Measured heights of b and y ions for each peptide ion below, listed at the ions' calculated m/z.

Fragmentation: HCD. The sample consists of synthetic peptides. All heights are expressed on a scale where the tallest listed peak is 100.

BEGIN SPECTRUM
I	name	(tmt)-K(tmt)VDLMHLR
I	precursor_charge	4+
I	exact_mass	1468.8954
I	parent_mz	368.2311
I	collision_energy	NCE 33
# Product m/z	Relative intensity	ion
175.119	10.0	y1
213.135	9.0	y3 2+
278.655	1.0	y4 2+
288.203	15.0	y2
294.218	4.0	b1 2+
335.197	1.0	y5 2+
343.752	5.0	b2 2+
401.265	100.0	b3 2+
425.262	23.0	y3
457.807	16.0	b4 2+
523.328	4.0	b5 2+
556.302	5.0	y4
END SPECTRUM

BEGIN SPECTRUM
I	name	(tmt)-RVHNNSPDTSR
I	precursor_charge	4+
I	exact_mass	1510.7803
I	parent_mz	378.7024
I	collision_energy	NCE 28
# Product m/z	Relative intensity	ion
175.119	14.0	y1
246.152	6.0	b4 3+
262.151	14.0	y2
284.166	17.0	b5 3+
288.143	19.0	y5 2+
311.703	24.0	b3 2+
313.177	7.0	b6 3+
363.199	53.0	y3
368.724	32.0	b4 2+
425.746	100.0	b5 2+
469.262	23.0	b6 2+
478.226	38.0	y4
575.278	50.0	y5
END SPECTRUM

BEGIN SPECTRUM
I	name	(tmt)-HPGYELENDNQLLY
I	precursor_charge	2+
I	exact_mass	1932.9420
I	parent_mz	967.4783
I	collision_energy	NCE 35
# Product m/z	Relative intensity	ion
182.081	3.0	y1
295.165	4.0	y2
367.229	100.0	b1
521.303	11.0	b3
528.272	28.0	b7 2+
585.293	11.0	b8 2+
642.807	30.0	b9 2+
684.367	16.0	b4
699.828	26.0	b10 2+
763.857	14.0	b11 2+
813.409	31.0	b5
820.399	1.0	b12 2+
926.493	13.0	b6
1055.536	12.0	b7
1169.579	3.0	b8
1284.606	3.0	b9
1398.649	2.0	b10
END SPECTRUM

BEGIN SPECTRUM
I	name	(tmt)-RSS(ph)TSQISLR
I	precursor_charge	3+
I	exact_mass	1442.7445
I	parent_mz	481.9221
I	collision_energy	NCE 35
# Product m/z	Relative intensity	ion
175.119	100.0	y1
193.639	24.0	b1 2+
237.155	18.0	b2 2+
288.203	60.0	y2
320.654	15.0	b3 2+
352.208	7.0	y6 2+
375.235	62.0	y3
488.319	68.0	y4
535.266	7.0	b7 2+
616.378	38.0	y5
703.410	33.0	y6
804.457	37.0	y7
END SPECTRUM

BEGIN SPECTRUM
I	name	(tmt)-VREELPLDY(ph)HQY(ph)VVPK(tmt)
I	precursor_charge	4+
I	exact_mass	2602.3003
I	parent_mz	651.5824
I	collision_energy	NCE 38
# Product m/z	Relative intensity	ion
237.168	7.0	y2 2+
243.174	2.0	b2 2+
307.695	2.0	b3 2+
329.239	1.0	b1
372.216	12.0	b4 2+
376.276	21.0	y1
428.758	12.0	b5 2+
473.328	100.0	y2
477.285	4.0	b6 2+
521.259	8.0	b10 3+
521.780	2.0	y6 2+
533.827	4.0	b7 2+
563.945	31.0	b11 3+
572.397	13.0	y3
590.310	3.0	y7 2+
591.340	43.0	b8 2+
644.955	54.0	b12 3+
671.465	6.0	y4
677.978	6.0	b13 3+
711.825	4.0	y8 2+
712.855	8.0	b9 2+
743.425	5.0	b4
769.338	1.0	y9 2+
781.384	9.0	b10 2+
845.414	2.0	b11 2+
856.509	4.0	b5
874.407	2.0	y11 2+
914.495	6.0	y5
966.928	2.0	b12 2+
1181.673	2.0	b8
END SPECTRUM

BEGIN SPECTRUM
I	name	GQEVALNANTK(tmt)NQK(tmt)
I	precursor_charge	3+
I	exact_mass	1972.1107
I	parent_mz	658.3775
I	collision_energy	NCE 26
# Product m/z	Relative intensity	ion
186.087	23.0	b2
315.130	35.0	b3
376.276	17.0	y1
414.198	19.0	b4
485.235	9.0	b5
538.845	10.0	y5 2+
595.867	26.0	y6 2+
598.320	9.0	b6
618.377	12.0	y3
631.385	38.0	y7 2+
688.407	88.0	y8 2+
744.949	70.0	y9 2+
780.467	100.0	y10 2+
830.001	42.0	y11 2+
894.523	41.0	y12 2+
END SPECTRUM

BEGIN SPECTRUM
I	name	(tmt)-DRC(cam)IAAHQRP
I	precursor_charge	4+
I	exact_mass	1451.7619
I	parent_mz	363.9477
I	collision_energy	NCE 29
# Product m/z	Relative intensity	ion
116.071	6.0	y1
251.153	6.0	b2 2+
269.148	29.0	y4 2+
272.172	12.0	y2
304.667	3.0	y5 2+
331.168	10.0	b3 2+
340.185	15.0	y6 2+
345.197	8.0	b1
351.854	9.0	b7 3+
370.198	5.0	y9 3+
387.710	17.0	b4 2+
394.540	2.0	b8 3+
396.727	3.0	y7 2+
400.230	72.0	y3
423.229	58.0	b5 2+
446.573	3.0	b9 3+
458.747	100.0	b6 2+
476.743	1.0	y8 2+
501.298	1.0	b2
527.277	7.0	b7 2+
537.289	13.0	y4
591.306	1.0	b8 2+
608.326	4.0	y5
679.363	2.0	y6
845.450	2.0	b5
916.487	1.0	b6
END SPECTRUM

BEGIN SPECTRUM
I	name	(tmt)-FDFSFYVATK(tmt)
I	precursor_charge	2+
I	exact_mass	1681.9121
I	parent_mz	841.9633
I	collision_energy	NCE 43
# Product m/z	Relative intensity	ion
376.276	39.0	y1
377.239	19.0	b1
477.323	32.0	y2
492.266	100.0	b2
548.361	35.0	y3
639.334	23.0	b3
647.429	15.0	y4
726.366	44.0	b4
810.492	7.0	y5
873.434	39.0	b5
1036.498	30.0	b6
1044.593	4.0	y7
1135.566	10.0	b7
END SPECTRUM

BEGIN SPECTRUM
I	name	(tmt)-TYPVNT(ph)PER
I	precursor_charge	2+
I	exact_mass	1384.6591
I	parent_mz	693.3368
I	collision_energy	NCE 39
# Product m/z	Relative intensity	ion
175.119	55.0	y1
304.162	3.0	y2
331.218	51.0	b1
401.214	100.0	y3
494.281	63.0	b2
591.334	4.0	b3
690.402	20.0	b4
804.445	29.0	b5
END SPECTRUM